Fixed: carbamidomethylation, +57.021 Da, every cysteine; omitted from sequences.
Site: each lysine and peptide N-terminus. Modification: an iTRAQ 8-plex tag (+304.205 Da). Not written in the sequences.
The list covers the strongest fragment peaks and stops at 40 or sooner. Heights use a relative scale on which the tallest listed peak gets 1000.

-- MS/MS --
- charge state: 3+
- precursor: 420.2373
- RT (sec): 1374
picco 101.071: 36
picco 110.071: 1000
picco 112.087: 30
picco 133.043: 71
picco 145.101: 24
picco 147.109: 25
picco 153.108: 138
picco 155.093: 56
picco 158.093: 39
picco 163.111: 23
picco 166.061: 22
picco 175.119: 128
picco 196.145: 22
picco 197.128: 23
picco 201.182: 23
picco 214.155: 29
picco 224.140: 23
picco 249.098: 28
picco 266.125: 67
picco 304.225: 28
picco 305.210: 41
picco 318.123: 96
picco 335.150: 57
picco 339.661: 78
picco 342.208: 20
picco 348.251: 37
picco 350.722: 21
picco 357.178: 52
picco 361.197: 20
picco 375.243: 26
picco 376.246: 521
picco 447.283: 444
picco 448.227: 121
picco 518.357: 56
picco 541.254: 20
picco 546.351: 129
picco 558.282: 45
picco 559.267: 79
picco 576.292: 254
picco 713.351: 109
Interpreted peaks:
Q immonium: 101.071
H immonium: 110.071
R-NH3 immonium: 112.087
C(cam) immonium: 133.043
y1-NH3: 158.093
y1: 175.119
int HQ: 266.125
tag ion: 305.210
y2-NH3: 318.123
y2: 335.150
b4^2: 342.208
a1: 348.251
y5^2: 357.178
b1: 376.246
b2: 447.283
y3: 448.227
a3: 518.357
b3: 546.351
y4-H2O: 558.282
y4-NH3: 559.267
y4: 576.292
y5: 713.351
Top candidate: AAVHQLCR
Chance of being right: 99%
Modified residues: only the fixed ones
Chemical formula: C46[13C]7H91N18[15N]O14S
Backbone bonds with an ion: 7 of 7
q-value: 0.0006

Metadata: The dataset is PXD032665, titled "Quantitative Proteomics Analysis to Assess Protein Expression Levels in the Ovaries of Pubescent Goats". Organism(s): Capra hircus. Sample details: strain: Anhui white goat; material: ovary; itraq mix: prepubertal and pubertal ovaries. Enzymatic digestion was performed using trypsin. Spectra from Q Exactive HF.